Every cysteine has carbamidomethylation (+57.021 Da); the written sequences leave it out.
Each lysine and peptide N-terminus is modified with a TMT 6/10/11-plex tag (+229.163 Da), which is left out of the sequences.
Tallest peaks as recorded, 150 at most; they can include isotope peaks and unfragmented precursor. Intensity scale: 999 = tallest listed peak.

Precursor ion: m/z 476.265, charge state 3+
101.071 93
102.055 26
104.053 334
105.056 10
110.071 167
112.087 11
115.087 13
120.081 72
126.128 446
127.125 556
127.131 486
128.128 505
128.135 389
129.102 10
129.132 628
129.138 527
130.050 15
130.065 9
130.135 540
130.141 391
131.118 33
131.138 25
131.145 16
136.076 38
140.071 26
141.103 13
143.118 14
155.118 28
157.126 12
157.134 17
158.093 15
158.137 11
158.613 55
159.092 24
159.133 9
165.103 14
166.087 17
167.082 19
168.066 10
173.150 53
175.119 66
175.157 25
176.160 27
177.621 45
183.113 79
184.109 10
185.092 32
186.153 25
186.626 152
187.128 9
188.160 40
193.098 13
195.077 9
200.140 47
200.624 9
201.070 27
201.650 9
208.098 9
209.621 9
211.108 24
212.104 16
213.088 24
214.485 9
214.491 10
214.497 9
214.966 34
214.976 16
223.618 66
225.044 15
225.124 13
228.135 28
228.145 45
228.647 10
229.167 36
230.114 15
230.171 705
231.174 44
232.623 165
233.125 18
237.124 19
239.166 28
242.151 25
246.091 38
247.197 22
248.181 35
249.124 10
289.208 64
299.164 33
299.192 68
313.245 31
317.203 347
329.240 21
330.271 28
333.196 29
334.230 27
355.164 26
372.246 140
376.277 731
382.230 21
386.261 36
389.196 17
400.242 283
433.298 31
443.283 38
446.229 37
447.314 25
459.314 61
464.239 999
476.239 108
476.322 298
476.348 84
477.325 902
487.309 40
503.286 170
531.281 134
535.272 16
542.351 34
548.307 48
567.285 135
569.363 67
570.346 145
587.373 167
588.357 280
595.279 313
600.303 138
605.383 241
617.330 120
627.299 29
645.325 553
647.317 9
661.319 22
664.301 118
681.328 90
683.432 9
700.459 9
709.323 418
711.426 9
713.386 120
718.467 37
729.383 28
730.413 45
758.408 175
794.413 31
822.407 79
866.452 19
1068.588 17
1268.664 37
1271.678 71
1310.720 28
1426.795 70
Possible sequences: {"SM[Oxidation]MNLQTK": 0.99}
Modifications: oxidation on M2 | Chemical formula: C54[13C]8H109N13[15N]2O18S2 | Monoisotopic mass: 1425.7726 Da | Matched intensity: 68% | Bond coverage: 7 of 7
What each peak is: 464.239 b2, 376.277 y1, 230.171 whole tag, 129.132 tag reporter, 127.125 tag reporter, 645.325 b4-CH4SO, 130.135 tag reporter, 129.138 tag reporter, 128.128 tag reporter, 127.131 tag reporter, 126.128 tag reporter, 709.323 b4, 130.141 tag reporter, 128.135 tag reporter, 317.203 b1, 104.053 immonium M, 595.279 b3, 400.242 b2-CH4SO, 588.357 y3-NH3, 605.383 y3, 758.408 b5-CH4SO, 587.373 y3-H2O, 567.285 a3, 531.281 b3-CH4SO, 101.071 immonium Q, 681.328 a4, 822.407 b5, 289.208 a1, 459.314 y2-H2O, 200.140 int(NL-CO), 231.174 whole tag isotope, 246.091 int(MN), 446.229 b2-H2O, 718.467 y4, 794.413 a5, 228.135 int(NL), 239.166 y2++, 242.151 int(LQ), 131.138 tag reporter, 131.145 tag reporter, 212.104 int(QT-H2O), 230.114 int(QT), 105.056 immonium M isotope, 700.459 y4-H2O

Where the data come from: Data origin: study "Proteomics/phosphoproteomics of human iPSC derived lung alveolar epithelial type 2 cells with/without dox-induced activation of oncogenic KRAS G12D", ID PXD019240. The sample was sourced from Homo sapiens. The sample: strain: iPSC line with NKX2-1 GFP and SFTPC tdTomato reporters; material: iPSC-derived alveolar epithelial type 2 cells; genotype: doxycycline-inducible KRAS G12D in AAVS1; extract: whole proteome; tmt mix: doxycycline vs vehicle. Digestion was done with trypsin. Acquired on Q Exactive HF-X. Processing: isotope clusters collapsed and converted to charge 1; other peaks left as measured.